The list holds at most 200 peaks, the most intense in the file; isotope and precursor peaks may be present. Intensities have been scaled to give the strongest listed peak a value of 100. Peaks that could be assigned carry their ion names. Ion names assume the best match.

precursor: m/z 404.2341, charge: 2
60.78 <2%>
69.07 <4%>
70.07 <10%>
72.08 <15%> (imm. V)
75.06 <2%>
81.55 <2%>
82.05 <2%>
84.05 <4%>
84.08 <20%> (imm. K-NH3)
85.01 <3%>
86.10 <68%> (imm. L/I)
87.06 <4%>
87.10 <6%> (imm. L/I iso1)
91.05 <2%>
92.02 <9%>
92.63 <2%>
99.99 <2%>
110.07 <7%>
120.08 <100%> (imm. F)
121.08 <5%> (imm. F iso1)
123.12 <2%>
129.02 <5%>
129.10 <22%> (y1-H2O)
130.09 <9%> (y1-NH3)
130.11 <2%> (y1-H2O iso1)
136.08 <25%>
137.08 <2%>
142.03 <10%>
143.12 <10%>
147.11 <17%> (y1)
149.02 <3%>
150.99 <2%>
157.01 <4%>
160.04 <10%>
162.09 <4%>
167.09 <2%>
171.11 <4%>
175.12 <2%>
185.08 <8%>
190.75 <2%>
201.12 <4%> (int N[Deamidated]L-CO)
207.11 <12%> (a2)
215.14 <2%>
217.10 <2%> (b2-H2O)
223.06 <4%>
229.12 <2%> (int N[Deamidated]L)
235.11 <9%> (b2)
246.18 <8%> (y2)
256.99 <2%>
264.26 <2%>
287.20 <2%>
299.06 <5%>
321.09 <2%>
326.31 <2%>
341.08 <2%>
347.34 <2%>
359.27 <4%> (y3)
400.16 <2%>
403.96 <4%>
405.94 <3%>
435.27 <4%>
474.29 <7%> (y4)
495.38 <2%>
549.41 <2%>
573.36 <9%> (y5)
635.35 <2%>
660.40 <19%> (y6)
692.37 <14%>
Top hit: FSVN[Deamidated]LVK (prob. 99%)
Elemental formula: C38H62N8O11
Calculated mass: 806.4538 Da
Error: -0.2 ppm
Explained intensity: 63%
Backbone bonds with an ion: 6 of 6
Source protein: Large ribosomal subunit protein bL28 (rpmB, A5F9Z1)
Residues: 29-35
Protein's organism: Flavobacterium johnsoniae
Measured neutral mass: 806.454 Da

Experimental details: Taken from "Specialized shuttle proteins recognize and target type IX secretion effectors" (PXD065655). The biological source of the sample is Flavobacterium johnsoniae. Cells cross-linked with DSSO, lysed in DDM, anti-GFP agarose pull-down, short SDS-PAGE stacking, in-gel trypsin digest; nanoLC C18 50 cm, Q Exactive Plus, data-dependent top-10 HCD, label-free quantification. Conditions of this sample: strain: CJ1827 (streptomycin-resistant derivative of ATCC 17061); material: cell lysate; medium: Casitone Yeast Extract (CYE); extract: anti-GFP co-immunoprecipitation after DSSO cross-linking. The digestion used trypsin. MS instrument: Q Exactive Plus. Note that fragments of known charge are reported as if singly charged.